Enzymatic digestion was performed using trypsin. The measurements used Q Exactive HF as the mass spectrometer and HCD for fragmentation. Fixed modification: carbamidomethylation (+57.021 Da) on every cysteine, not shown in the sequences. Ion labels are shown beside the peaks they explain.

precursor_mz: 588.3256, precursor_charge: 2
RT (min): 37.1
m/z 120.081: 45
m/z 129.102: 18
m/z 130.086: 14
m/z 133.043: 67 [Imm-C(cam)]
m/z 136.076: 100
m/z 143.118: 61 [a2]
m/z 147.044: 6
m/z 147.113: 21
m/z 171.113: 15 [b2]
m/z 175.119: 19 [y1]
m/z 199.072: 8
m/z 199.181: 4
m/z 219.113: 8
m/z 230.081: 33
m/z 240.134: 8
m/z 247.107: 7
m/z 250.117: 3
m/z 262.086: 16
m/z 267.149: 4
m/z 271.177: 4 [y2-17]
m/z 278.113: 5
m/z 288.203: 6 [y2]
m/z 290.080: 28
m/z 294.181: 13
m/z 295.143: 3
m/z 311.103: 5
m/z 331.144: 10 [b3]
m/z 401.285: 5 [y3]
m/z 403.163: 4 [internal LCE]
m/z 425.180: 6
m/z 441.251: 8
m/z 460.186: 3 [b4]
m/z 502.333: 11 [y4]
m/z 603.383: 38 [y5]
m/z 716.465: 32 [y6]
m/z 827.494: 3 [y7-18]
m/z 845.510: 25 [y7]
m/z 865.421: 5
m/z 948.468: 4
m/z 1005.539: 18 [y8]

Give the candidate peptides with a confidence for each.
GLCEITTLLR 0.99